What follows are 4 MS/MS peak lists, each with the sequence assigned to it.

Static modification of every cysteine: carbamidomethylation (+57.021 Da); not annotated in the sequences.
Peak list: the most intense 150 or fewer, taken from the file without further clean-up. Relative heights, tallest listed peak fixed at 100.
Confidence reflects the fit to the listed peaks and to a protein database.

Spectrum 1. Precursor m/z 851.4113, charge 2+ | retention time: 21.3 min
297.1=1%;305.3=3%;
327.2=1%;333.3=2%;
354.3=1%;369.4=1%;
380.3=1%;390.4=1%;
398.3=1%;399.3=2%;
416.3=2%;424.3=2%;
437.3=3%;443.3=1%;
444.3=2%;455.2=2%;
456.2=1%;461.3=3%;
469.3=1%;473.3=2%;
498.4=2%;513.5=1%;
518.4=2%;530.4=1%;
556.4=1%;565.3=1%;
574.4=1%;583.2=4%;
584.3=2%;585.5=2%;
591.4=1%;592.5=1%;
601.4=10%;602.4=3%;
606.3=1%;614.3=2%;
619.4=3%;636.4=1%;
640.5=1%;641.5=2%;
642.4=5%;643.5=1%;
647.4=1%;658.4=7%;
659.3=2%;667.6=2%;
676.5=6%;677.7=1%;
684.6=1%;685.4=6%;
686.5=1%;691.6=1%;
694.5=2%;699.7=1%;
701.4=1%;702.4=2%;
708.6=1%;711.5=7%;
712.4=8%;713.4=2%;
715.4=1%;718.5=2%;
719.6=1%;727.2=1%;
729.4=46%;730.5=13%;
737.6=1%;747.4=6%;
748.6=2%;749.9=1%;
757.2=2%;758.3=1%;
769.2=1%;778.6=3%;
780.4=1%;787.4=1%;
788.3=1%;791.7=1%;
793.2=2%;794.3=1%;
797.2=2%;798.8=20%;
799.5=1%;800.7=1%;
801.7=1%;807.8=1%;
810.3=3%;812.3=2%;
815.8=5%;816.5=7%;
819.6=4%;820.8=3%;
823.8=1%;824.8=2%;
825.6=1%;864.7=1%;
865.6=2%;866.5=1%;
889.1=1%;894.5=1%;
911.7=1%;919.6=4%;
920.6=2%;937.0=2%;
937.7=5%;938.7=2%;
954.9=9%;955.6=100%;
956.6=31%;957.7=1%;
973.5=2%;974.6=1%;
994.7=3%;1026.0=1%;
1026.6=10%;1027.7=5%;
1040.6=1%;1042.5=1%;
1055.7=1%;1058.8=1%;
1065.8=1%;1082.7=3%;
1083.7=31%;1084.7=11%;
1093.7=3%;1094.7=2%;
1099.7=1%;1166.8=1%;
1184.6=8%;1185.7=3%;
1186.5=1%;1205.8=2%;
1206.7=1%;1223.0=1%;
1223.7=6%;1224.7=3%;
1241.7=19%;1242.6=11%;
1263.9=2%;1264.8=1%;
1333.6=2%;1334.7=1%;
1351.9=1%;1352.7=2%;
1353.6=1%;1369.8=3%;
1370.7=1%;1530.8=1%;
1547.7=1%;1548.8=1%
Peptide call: AGGFQGTGAPESGSETLK(+8)
Reliability: very strong, 99%
Modifications: a heavy SILAC label on K18; Precursor mass error: -1.0 ppm; Bonds covered: 9 of 17; From protein: Sal-like protein 4 (Sall4, Q8BX22)
Identified fragments:
| m/z | ion |
|---|---|
| 305.3 | a4 |
| 461.3 | b5 |
| 585.5 | y5 |
| 601.4 | b7-H2O |
| 619.4 | b7 |
| 642.4 | y6 |
| 643.5 | y6 13C |
| 658.4 | b8-H2O |
| 676.5 | b8 |
| 685.4 | y14^2+ |
| 711.5 | y7-H2O |
| 712.4 | y7-NH3 |
| 713.4 | y7-NH3 13C |
| 729.4 | y7 |
| 747.4 | b9 |
| 748.6 | b9 13C |
| 937.7 | y9-H2O |
| 938.7 | y9-H2O 13C |
| 955.6 | y9 |
| 956.6 | y9 13C |
| 1026.6 | y10 |
| 1027.7 | y10 13C |
| 1083.7 | y11 |
| 1084.7 | y11 13C |
| 1184.6 | y12 |
| 1185.7 | y12 13C |
| 1223.7 | y13-H2O |
| 1241.7 | y13 |
| 1242.6 | y13 13C |
| 1369.8 | y14 |
| 1370.7 | y14 13C |

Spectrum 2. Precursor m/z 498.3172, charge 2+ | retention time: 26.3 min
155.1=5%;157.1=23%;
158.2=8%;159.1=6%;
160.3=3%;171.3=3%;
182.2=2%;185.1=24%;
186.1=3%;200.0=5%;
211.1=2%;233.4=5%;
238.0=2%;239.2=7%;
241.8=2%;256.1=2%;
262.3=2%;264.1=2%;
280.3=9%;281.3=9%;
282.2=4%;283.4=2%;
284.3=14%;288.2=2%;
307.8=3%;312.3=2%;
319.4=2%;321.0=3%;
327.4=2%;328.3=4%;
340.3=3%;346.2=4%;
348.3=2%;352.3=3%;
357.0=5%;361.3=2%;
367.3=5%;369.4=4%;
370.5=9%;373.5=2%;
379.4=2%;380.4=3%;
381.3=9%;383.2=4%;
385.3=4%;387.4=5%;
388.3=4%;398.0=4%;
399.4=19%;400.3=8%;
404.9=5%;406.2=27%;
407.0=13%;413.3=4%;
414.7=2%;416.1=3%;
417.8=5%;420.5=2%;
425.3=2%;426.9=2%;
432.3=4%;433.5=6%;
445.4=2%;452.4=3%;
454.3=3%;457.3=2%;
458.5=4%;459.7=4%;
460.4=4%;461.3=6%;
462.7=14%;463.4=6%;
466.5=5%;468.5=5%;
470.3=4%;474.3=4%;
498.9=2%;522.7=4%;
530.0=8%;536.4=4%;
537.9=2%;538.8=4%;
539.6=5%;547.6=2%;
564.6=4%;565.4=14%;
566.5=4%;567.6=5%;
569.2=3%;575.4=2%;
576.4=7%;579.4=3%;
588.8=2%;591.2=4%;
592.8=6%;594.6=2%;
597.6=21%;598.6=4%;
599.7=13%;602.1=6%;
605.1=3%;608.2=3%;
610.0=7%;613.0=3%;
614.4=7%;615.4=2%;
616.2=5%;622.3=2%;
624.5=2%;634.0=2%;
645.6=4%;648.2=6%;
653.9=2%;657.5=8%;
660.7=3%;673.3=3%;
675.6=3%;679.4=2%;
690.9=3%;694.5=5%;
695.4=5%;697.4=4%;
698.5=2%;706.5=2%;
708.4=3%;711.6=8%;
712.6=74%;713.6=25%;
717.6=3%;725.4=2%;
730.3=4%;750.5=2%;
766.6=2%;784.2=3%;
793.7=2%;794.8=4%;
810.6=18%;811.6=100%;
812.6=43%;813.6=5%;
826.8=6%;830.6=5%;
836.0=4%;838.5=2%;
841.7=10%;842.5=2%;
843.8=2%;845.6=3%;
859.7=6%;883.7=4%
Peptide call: AIVFR(+10)PFK(+8)
Reliability: very strong, 99%
Modifications: a heavy SILAC label on R5 and a heavy SILAC label on K8; Precursor mass error: +11.6 ppm; Bonds covered: 5 of 7; From protein: DNA-directed RNA polymerase II subunit RPB7 (Polr2g, P62488)
Identified fragments:
| m/z | ion |
|---|---|
| 157.1 | a2 |
| 185.1 | b2 |
| 284.3 | b3 |
| 381.3 | y3-H2O |
| 399.4 | y3 |
| 565.4 | y4 |
| 566.5 | y4 13C |
| 597.6 | b5 |
| 598.6 | b5 13C |
| 712.6 | y5 |
| 713.6 | y5 13C |
| 811.6 | y6 |
| 812.6 | y6 13C |
| 841.7 | b7 |
| 842.5 | b7 13C |

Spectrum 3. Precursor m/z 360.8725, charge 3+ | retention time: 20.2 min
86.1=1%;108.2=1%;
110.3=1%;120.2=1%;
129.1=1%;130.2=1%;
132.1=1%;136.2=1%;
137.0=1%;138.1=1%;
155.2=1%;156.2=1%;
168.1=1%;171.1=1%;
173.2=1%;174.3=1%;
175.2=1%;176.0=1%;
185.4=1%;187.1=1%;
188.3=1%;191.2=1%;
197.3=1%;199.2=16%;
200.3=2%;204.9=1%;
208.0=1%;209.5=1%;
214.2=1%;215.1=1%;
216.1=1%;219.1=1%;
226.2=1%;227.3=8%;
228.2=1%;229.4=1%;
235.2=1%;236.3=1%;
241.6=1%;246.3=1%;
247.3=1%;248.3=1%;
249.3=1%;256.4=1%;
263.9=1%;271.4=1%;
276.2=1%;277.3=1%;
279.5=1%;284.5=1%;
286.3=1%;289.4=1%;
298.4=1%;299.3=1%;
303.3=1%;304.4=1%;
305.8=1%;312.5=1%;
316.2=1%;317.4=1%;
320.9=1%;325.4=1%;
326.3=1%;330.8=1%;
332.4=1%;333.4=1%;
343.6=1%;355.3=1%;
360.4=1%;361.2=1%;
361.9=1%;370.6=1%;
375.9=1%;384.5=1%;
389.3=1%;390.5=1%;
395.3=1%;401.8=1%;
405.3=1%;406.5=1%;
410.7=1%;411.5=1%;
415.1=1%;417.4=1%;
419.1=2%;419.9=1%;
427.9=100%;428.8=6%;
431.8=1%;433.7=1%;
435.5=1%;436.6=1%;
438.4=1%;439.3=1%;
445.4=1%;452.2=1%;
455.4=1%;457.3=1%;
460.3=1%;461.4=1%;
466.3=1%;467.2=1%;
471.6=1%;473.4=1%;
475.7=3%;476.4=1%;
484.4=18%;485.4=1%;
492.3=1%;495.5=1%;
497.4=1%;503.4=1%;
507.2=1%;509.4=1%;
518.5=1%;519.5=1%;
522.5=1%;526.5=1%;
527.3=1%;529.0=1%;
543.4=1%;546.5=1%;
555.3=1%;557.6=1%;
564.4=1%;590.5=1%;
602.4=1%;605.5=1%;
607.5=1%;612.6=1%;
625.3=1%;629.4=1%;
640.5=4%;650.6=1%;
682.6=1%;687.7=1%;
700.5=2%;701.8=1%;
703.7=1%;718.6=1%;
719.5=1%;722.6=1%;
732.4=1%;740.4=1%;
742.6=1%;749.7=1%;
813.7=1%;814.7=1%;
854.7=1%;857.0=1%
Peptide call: LIDVNHYAK(+8)
Reliability: very strong, 99%
Modifications: a heavy SILAC label on K9; Precursor mass error: +9.4 ppm; Bonds covered: 3 of 8; From protein: Spectrin alpha chain, non-erythrocytic 1 (Sptan1, P16546)
Identified fragments:
| m/z | ion |
|---|---|
| 199.2 | a2 |
| 227.3 | b2 |
| 427.9 | y7^2+ |
| 484.4 | y8^2+ |
| 640.5 | y5 |

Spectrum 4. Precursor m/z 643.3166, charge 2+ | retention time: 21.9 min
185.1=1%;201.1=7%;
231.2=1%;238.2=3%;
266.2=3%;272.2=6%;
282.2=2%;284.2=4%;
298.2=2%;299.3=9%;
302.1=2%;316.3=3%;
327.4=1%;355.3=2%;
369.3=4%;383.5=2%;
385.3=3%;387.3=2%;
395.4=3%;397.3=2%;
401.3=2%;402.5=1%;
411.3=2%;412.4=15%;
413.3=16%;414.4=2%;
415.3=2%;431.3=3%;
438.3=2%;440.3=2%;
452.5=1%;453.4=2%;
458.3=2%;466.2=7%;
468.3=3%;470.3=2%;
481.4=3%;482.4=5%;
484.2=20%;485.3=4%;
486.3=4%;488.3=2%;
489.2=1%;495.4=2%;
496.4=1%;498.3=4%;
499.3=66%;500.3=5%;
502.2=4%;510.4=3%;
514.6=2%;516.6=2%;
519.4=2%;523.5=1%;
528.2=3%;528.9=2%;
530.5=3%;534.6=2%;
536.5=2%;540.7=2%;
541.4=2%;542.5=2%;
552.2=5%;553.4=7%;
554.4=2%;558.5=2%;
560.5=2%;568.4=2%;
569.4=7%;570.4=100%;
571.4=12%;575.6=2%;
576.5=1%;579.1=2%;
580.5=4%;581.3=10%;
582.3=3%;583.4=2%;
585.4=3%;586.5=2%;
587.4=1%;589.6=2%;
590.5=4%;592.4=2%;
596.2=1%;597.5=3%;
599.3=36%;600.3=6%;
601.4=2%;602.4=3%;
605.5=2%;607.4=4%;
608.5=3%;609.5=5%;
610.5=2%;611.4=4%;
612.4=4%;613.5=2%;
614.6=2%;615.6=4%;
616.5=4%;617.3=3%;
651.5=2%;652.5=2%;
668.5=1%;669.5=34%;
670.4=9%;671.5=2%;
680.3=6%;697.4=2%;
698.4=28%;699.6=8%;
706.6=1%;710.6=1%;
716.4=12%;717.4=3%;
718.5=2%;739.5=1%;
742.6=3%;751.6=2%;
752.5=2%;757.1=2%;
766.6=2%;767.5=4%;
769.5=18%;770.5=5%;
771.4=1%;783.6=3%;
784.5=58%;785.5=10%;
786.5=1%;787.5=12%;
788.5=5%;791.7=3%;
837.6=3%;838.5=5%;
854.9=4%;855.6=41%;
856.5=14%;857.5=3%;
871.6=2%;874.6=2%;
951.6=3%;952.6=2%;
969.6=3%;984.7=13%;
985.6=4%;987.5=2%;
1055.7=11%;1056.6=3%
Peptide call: ETAEADVASLNR(+10)
Reliability: very strong, 99%
Modifications: a heavy SILAC label on R12; Precursor mass error: +0.1 ppm; Bonds covered: 9 of 11; From protein: Tropomyosin 1, alpha (Tpm1, E9Q455)
Identified fragments:
| m/z | ion |
|---|---|
| 284.2 | b3-H2O |
| 299.3 | y2 |
| 395.4 | y3-NH3 |
| 412.4 | y3 |
| 413.3 | b4-H2O |
| 414.4 | b4-H2O 13C |
| 431.3 | b4 |
| 481.4 | y4-H2O |
| 482.4 | y4-NH3 |
| 484.2 | b5-H2O or y9-H2O^2+ |
| 499.3 | y4 |
| 500.3 | y4 13C |
| 502.2 | b5 |
| 553.4 | y5-NH3 |
| 554.4 | y5-NH3 13C |
| 570.4 | y5 |
| 571.4 | y5 13C |
| 599.3 | b6-H2O |
| 600.3 | b6-H2O 13C |
| 669.5 | y6 |
| 670.4 | y6 13C |
| 698.4 | b7-H2O |
| 699.6 | b7-H2O 13C |
| 716.4 | b7 |
| 717.4 | b7 13C |
| 766.6 | y7-H2O |
| 767.5 | y7-NH3 |
| 769.5 | b8-H2O |
| 770.5 | b8-H2O 13C |
| 784.5 | y7 |
| 785.5 | y7 13C |
| 787.5 | b8 |
| 788.5 | b8 13C |
| 837.6 | y8-H2O |
| 838.5 | y8-NH3 |
| 855.6 | y8 |
| 874.6 | b9 |
| 969.6 | b10-H2O |
| 984.7 | y9 |
| 985.6 | y9 13C |
| 1055.7 | y10 |
| 1056.6 | y10 13C |

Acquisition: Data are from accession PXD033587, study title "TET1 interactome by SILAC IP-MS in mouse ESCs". The sample was obtained from Mus musculus. The study asks whether TET1 has catalytic activity-independent functions at bivalent genes in mouse embryonic stem cells by mapping its protein interactome. FLAG-tagged TET1 immunoprecipitates were compared with empty-vector immunoprecipitates by SILAC, in two label-swapped biological replicates. Experimental condition: material: embryonic stem cells; silac mix: empty vector IP (light) vs Tet1 FLAG IP (heavy). The protein sample was treated with trypsin for digestion. How were the spectra acquired? On LTQ Orbitrap Velos, using CID. Low-resolution MS/MS; allow 0.5 m/z on fragment masses.